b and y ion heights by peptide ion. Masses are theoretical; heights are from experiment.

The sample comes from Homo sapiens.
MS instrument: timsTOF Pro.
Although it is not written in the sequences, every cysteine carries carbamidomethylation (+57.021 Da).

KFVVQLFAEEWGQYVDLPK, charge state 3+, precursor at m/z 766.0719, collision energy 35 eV
244.166 87 y2
357.250 75 y3
358.229 100 b6²⁺
472.277 50 y4
474.307 54 b4
553.287 60 y9²⁺
571.345 34 y5
602.366 51 b5
682.330 62 y11²⁺
689.364 41 b11²⁺
715.450 100 b6
717.849 69 y12²⁺
734.408 89 y6
781.904 61 b13²⁺
862.467 76 y7
862.519 47 b7
919.488 88 y8
933.556 27 b8
1062.598 60 b9
1105.568 63 y9
1191.641 47 b10

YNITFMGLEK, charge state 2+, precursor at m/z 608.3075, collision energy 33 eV
278.114 66 b2
391.198 100 b3
577.301 79 y5
639.314 23 b5
724.370 58 y6
825.417 57 y7
827.376 45 b7
938.502 72 y8
1052.544 62 y9

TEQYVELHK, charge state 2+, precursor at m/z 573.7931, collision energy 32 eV
284.172 100 y2
397.256 74 y3
526.298 67 y4
625.367 43 y5
788.430 46 y6
916.489 18 y7

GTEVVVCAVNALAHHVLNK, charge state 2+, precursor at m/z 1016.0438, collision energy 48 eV
374.240 54 y3
387.187 100 b4
473.308 58 y4
486.256 55 b5
585.324 60 b6
610.367 47 y5
747.426 42 y6
818.463 51 y7
915.460 39 b9
931.547 29 y8
1002.584 50 y9
1116.627 26 y10
1215.696 50 y11
1286.733 18 y12
1446.763 31 y13